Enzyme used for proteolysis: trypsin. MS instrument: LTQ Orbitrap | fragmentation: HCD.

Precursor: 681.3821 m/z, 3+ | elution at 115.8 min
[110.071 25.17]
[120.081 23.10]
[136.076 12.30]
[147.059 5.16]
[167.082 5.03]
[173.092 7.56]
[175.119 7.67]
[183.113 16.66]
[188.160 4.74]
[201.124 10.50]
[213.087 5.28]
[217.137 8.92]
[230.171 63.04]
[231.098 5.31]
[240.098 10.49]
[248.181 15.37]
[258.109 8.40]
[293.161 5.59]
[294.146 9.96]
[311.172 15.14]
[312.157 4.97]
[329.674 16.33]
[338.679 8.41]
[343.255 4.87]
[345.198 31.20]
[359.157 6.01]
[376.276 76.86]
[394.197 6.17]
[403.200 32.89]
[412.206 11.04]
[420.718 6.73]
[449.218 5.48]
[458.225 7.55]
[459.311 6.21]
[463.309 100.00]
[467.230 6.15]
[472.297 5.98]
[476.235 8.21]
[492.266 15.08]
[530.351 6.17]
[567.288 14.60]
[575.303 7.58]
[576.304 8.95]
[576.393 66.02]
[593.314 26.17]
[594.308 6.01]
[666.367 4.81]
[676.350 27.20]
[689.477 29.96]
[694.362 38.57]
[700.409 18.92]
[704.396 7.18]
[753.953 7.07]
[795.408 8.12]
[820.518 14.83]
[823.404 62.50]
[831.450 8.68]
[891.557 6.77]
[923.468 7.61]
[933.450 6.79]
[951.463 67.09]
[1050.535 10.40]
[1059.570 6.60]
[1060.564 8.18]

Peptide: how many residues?
Number of residues: 14.

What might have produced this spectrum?
[TMT6plex]-N[Deamidated]FTTEQVTAMLLSK[TMT6plex]
Match confidence: 99%
Other possibilities: none

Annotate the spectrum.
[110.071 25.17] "n/a"
[120.081 23.10] "F immonium"
[136.076 12.30] "n/a"
[147.059 5.16] "n/a"
[167.082 5.03] "n/a"
[173.092 7.56] "int. TA"
[175.119 7.67] "n/a"
[183.113 16.66] "int. VT-H2O"
[188.160 4.74] "n/a"
[201.124 10.50] "int. VT"
[213.087 5.28] "int. TE-H2O"
[217.137 8.92] "n/a"
[230.171 63.04] "intact tag"
[231.098 5.31] "int. TE"
[240.098 10.49] "int. EQ-H2O"
[248.181 15.37] "n/a"
[258.109 8.40] "int. EQ"
[293.161 5.59] "n/a"
[294.146 9.96] "n/a"
[311.172 15.14] "n/a"
[312.157 4.97] "n/a"
[329.674 16.33] "n/a"
[338.679 8.41] "n/a"
[343.255 4.87] "n/a"
[345.198 31.20] "b1+"
[359.157 6.01] "int. TEQ"
[376.276 76.86] "y1+"
[394.197 6.17] "n/a"
[403.200 32.89] "int. VTAM"
[412.206 11.04] "n/a"
[420.718 6.73] "n/a"
[449.218 5.48] "n/a"
[458.225 7.55] "int. TEQV"
[459.311 6.21] "n/a"
[463.309 100.00] "y2+"
[467.230 6.15] "n/a"
[472.297 5.98] "n/a"
[476.235 8.21] "n/a"
[492.266 15.08] "b2+"
[530.351 6.17] "n/a"
[567.288 14.60] "n/a"
[575.303 7.58] "b3-H2O+"
[576.304 8.95] "n/a"
[576.393 66.02] "y3+"
[593.314 26.17] "b3+"
[594.308 6.01] "n/a"
[666.367 4.81] "a4+"
[676.350 27.20] "b4-H2O+"
[689.477 29.96] "y4+"
[694.362 38.57] "b4+"
[700.409 18.92] "n/a"
[704.396 7.18] "n/a"
[753.953 7.07] "n/a"
[795.408 8.12] "a5+"
[820.518 14.83] "y5+"
[823.404 62.50] "b5+"
[831.450 8.68] "n/a"
[891.557 6.77] "y6+"
[923.468 7.61] "a6+"
[933.450 6.79] "b6-H2O+"
[951.463 67.09] "b6+"
[1050.535 10.40] "b7+"
[1059.570 6.60] "n/a"
[1060.564 8.18] "n/a"

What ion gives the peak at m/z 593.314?
At m/z 593.314 the ion is b3+, which denotes the first 3 residues (NFT), charge 1+.